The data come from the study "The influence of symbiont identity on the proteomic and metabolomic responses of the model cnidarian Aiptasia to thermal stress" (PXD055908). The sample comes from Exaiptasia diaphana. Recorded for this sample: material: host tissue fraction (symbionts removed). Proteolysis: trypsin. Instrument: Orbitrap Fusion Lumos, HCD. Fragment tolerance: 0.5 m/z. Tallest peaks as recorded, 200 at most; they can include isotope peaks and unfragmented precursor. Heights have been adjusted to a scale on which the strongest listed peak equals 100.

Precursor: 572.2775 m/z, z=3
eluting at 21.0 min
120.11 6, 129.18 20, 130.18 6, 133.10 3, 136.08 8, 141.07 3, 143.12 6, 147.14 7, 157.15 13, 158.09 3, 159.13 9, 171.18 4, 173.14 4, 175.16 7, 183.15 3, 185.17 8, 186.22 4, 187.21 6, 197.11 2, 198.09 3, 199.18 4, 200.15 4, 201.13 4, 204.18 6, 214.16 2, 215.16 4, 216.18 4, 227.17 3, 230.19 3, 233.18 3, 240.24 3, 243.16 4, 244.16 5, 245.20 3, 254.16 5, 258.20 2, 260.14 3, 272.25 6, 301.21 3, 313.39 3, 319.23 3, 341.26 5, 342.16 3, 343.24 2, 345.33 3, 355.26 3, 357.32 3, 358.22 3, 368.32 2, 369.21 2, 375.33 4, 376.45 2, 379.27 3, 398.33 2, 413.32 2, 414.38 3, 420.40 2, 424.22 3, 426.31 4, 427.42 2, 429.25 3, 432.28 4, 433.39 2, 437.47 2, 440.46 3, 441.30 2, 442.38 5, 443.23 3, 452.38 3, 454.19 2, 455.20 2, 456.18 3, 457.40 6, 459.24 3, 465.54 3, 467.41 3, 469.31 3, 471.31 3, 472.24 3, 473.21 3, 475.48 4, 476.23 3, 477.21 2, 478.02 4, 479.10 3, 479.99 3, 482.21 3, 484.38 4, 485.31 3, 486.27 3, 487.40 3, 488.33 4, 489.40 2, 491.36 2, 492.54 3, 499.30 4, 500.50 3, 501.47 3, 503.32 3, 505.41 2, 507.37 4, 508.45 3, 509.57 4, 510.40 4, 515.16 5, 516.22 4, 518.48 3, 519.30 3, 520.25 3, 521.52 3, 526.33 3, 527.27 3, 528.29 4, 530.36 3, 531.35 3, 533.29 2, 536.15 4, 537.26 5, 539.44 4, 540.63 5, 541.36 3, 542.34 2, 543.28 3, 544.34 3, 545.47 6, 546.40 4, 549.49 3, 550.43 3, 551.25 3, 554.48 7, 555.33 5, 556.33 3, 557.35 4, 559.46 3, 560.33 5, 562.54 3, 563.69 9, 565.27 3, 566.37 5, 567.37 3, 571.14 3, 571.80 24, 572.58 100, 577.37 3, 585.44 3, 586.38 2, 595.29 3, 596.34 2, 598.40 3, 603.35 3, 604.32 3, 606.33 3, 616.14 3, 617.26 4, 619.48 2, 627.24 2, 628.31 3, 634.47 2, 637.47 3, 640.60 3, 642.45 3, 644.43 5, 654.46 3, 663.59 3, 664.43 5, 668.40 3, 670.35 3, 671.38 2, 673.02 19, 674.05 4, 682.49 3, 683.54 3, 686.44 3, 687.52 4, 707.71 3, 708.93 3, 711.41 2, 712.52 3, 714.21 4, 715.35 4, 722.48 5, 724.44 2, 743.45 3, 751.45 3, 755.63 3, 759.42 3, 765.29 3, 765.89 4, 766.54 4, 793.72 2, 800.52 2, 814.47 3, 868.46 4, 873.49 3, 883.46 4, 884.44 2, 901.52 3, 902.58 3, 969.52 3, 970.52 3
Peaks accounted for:
- y1-18, 129.18
- y1, 147.14
- a2, 157.15
- b2, 185.17
- y2, 204.18
- b3, 272.25
- y4, 375.33
- y5, 488.33
- y6, 545.47
- y14^2, 673.02
- y7, 682.49
- y15^2, 722.48
- y9, 868.46
- y10, 969.52
Best candidate: ALSVGGTC(cam)TGEHGIGNGK
Conf.: very strong, 99%
Runners-up: nothing close
Modified residues: carbamidomethylation on C8 | Chemical formula: C69H115N23O26S | Calculated mass: 1713.8104 Da | Explained intensity: 13% | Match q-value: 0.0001 | Observed mass: 1713.811 Da | Residues whose order the peaks leave open: A1-L2, G5-C8, G10-E11, G15-N16